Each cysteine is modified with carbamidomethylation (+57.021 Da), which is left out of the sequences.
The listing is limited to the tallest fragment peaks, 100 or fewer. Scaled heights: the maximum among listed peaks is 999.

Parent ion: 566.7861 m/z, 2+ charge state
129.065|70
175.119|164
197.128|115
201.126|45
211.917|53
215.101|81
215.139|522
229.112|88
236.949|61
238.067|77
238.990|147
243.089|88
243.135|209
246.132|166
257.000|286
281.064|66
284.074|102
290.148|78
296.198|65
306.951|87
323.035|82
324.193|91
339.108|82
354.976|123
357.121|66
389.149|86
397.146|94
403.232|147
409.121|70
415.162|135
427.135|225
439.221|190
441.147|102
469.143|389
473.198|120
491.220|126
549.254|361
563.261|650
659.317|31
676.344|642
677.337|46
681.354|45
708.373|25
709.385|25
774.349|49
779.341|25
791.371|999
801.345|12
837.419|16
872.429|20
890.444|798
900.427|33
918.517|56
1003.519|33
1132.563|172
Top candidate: EIVDLCLDR (prob. 0.99)
Molecular formula: C47H81N13O17S
Theoretical neutral mass: 1131.5594 Da
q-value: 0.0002
Measured neutral mass: 1131.558 Da
Order taken from the database: none
Annotation: 175.119 is y1 | 290.148 is y2 | 403.232 is y3 | 563.261 is y4 | 676.344 is y5 | 791.371 is y6 | 890.444 is y7 | 1003.519 is y8 | 243.135 is b2 | 659.317 is y5-NH3 | 774.349 is y6-NH3 | 872.429 is y7-H2O | 324.193 is b3-H2O | 439.221 is b4-H2O | 215.139 is a2 | 1132.563 is precursor | 215.101 is internal VD | 389.149 is internal DLC

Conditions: Phosphopeptide analysis by LC-MS/MS on a TripleTOF 5600; identification with Mascot and label-free quantification with Skyline. Peptides were generated by digestion with trypsin. For these measurements the instrument was TripleTOF 5600.